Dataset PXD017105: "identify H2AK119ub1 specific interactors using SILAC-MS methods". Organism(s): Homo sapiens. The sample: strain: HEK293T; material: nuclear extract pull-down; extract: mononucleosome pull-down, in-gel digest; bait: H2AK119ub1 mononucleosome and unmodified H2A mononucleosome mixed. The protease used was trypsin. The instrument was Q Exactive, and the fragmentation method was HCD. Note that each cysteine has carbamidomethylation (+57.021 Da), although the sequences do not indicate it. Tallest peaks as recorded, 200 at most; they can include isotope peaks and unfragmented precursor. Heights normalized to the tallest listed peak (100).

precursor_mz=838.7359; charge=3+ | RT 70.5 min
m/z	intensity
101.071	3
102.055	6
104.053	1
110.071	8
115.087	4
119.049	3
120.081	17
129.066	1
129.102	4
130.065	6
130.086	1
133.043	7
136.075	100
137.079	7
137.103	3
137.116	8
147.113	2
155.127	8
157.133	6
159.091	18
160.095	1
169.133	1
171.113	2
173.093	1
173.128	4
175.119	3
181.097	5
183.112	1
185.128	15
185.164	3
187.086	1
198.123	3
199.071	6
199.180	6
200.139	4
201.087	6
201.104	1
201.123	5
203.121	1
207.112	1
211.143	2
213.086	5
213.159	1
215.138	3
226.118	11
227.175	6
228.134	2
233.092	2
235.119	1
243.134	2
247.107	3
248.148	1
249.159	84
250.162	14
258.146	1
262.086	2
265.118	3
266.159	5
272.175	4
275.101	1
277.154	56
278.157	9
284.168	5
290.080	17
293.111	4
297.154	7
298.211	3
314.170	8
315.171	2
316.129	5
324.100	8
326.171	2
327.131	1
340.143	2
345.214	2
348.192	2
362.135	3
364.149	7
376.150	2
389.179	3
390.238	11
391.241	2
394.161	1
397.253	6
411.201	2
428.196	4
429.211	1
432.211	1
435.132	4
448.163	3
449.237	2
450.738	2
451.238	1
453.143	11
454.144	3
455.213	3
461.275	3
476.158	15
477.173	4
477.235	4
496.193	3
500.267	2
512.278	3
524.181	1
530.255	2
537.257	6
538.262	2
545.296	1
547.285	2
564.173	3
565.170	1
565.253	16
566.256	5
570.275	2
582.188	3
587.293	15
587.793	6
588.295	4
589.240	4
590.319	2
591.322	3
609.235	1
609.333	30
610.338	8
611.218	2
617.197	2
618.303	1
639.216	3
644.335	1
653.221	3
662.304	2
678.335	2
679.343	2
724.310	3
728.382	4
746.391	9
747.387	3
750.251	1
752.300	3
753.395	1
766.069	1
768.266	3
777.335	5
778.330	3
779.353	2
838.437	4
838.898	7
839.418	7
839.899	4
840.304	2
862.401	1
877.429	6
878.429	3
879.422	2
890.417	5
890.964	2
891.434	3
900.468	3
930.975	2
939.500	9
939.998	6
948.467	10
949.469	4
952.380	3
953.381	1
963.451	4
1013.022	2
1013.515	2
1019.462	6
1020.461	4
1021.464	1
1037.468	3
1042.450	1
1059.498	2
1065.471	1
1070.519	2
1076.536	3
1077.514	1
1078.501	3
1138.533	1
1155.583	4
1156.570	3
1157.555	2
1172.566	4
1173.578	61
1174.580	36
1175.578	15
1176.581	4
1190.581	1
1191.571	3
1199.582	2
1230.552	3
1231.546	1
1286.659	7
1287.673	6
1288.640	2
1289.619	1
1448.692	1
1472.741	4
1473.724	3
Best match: YLLAEYCEWLPQAMHPDIEK[Label:13C(6)15N(2)]
Probability: 0.99
Theoretical neutral mass: 2513.1851 Da
Precursor error: +0.3 ppm
Backbone bonds with an ion: 16 of 19
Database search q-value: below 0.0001
Source protein: Probable ATP-dependent RNA helicase DHX37 (DHX37, Q8IY37)
Protein's organism: Homo sapiens
Residues the ladder does not order: Y1-L2, Y6-E8
Ion assignments:
- 101.071: immonium Q
- 102.055: immonium E
- 104.053: immonium M
- 110.071: immonium H
- 133.043: immonium C(cam)
- 136.075: immonium Y
- 137.079: immonium Y isotope
- 137.116: y1-H2O+
- 155.127: y1+
- 157.133: int. LA-CO
- 159.091: immonium W
- 160.095: immonium W isotope
- 173.093: int. AE-CO
- 185.128: int. LA
- 198.123: int. PQ-CO
- 199.180: int. LL-CO
- 201.087: int. AE
- 211.143: int. LP
- 213.086: int. PD
- 215.138: int. IE-CO
- 226.118: int. PQ
- 227.175: int. LL
- 235.119: int. HP
- 243.134: int. IE
- 249.159: a2+
- 250.162: a2+ isotope
- 262.086: int. CE-CO
- 265.118: int. EY-CO
- 266.159: y2-H2O+
- 275.101: int. EY-H2O
- 277.154: b2+
- 278.157: b2+ isotope
- 284.168: y2+
- 290.080: int. CE
- 293.111: int. EY
- 297.154: int. PQA
- 298.211: int. LLA
- 314.170: int. LAE
- 315.171: int. LAE isotope
- 316.129: int. EW
- 324.100: int. YC
- 326.171: int. PDI
- 340.143: int. AMH
- 364.149: int. AEY
- 390.238: b3+
- 391.241: b3+ isotope
- 397.253: y3+
- 411.201: int. EWL-H2O
- 428.196: int. PQAM
- 429.211: int. EWL
- 435.132: int. EYC-H2O
- 453.143: int. EYC
- 454.144: int. EYC isotope
- 455.213: int. PDIE
- 461.275: b4+
- 476.158: int. CEW
- 477.235: int. LAEY
- 512.278: y4+
- 524.181: int. AEYC
- 530.255: y9-NH3++
- 565.253: int. PQAMH
- 566.256: int. PQAMH isotope
- 582.188: int. EYCE
- 587.293: y10++
- 587.793: y10++ isotope
- 588.295: y10++ 2nd isotope
- 589.240: int. CEWL
- 590.319: b5+
- 591.322: y5-H2O+
- 609.333: y5+
- 610.338: y5+ isotope
- 662.304: int. PQAMHP
- 728.382: y6-H2O+
- 746.391: y6+
- 877.429: y7+
- 878.429: y7+ isotope
- 948.467: y8+
- 949.469: y8+ isotope
- 1042.450: b8+
- 1059.498: y9-NH3+
- 1076.536: y9+
- 1173.578: y10+
- 1174.580: y10+ isotope
- 1175.578: y10+ 2nd isotope
- 1176.581: y10+ 3rd isotope
- 1286.659: y11+
- 1287.673: y11+ isotope
- 1472.741: y12+